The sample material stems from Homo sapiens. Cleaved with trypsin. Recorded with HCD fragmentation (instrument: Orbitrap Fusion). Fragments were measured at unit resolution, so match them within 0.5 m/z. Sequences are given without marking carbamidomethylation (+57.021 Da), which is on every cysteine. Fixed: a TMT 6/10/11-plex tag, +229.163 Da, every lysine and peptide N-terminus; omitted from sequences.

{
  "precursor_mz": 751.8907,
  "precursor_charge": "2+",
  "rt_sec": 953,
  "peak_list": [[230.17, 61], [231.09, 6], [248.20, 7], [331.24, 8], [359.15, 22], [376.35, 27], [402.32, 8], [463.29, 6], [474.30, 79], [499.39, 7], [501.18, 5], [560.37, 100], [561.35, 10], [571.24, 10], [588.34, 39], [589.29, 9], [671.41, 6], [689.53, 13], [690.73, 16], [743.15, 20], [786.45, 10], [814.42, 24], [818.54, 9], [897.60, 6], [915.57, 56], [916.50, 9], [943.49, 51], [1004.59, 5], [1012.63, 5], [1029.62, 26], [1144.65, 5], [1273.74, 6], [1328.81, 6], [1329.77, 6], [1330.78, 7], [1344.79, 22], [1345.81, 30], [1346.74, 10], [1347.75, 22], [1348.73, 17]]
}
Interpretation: EDNPEEPSK - very high
Modifications: only the fixed ones
Monoisotopic mass: 1501.7666 Da
Cleavages seen: 8 of 8
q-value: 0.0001
Taxon: Homo sapiens
Observed mass: 1501.767 Da
Stretches of unproven order: none
Peak labels: 331.24 -> a1, 359.15 -> b1, 376.35 -> y1, 463.29 -> y2, 474.30 -> b2, 560.37 -> a3 or y3, 571.24 -> b3-17, 588.34 -> b3, 589.29 -> b3 iso1, 671.41 -> y4-18, 689.53 -> y4, 743.15 -> precursor-18(2+), 786.45 -> a5, 814.42 -> b5, 818.54 -> y5, 897.60 -> y6-18, 915.57 -> y6, 916.50 -> y6 iso1, 943.49 -> b6, 1029.62 -> y7, 1144.65 -> y8